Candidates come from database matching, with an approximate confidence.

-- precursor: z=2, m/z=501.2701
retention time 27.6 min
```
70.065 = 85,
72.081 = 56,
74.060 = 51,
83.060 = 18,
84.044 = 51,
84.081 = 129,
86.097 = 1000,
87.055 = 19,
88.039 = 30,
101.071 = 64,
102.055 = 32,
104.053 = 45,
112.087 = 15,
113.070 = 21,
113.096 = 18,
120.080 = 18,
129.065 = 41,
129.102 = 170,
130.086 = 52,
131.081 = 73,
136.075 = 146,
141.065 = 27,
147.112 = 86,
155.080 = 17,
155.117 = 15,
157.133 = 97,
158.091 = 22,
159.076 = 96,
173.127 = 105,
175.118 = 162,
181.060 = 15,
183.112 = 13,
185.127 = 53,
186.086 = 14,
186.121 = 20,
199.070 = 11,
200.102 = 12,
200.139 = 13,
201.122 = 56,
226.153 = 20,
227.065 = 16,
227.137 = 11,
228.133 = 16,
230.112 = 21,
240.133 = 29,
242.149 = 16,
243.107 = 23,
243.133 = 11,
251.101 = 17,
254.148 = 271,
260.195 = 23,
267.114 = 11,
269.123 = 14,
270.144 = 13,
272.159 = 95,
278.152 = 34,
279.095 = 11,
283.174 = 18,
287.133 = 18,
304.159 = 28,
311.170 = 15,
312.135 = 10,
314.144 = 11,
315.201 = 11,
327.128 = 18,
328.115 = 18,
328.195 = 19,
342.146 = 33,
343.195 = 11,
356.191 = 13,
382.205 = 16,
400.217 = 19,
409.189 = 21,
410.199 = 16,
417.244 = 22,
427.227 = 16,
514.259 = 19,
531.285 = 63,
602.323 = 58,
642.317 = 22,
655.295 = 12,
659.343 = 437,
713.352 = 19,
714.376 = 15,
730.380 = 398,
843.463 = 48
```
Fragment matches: 84.044 = E-H2O immonium | 86.097 = L/I immonium | 87.055 = N immonium | 101.071 = int(AG-CO) | 102.055 = E immonium | 112.087 = R-NH3 immonium | 129.065 = int(AG) | 131.081 = a2 | 141.065 = b2-H2O | 157.133 = int(LA-CO) | 158.091 = y1-NH3 | 159.076 = b2 | 173.127 = int(SL-CO) | 175.118 = y1 | 183.112 = int(SL-H2O) | 185.127 = int(LA) | 186.086 = int(AN) | 200.102 = int(AGA) | 200.139 = int(NL-CO) | 201.122 = int(SL) | 228.133 = int(NL) | 242.149 = int(LAG) | 243.107 = int(GAN) | 243.133 = int(LE) | 254.148 = b3-H2O | 272.159 = b3 | 287.133 = y2-NH3 | 304.159 = y2 | 314.144 = int(AGAN) | 315.201 = a4 | 343.195 = b4 | 356.191 = int(GANL) | 382.205 = b5-H2O | 400.217 = b5 | 417.244 = y3 | 514.259 = y4-NH3 | 531.285 = y4 | 602.323 = y5 | 642.317 = y6-NH3 | 659.343 = y6 | 713.352 = y7-NH3 | 730.380 = y7 | 843.463 = y8
Leading candidate: ASLAGANLER
Probability correct: 99%
Modifications: none | Chemical formula: C41H72N14O15 | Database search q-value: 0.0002 | Measured neutral mass: 1000.526 Da | Residues whose order the peaks leave open: A1-S2

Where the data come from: Organism of origin: Nitrospira moscoviensis. Recorded for this sample: run type: fraction series; strain: M-1; genome: NZ_CP011801.1; material: cells; medium: NOB mineral salts medium with nitrite; setting: membrane bioreactor, steady state; extract: soluble protein fraction, high pH reversed-phase fractionated; fraction: high pH fraction 2. Protease used: trypsin. The measurements were made on Q Exactive.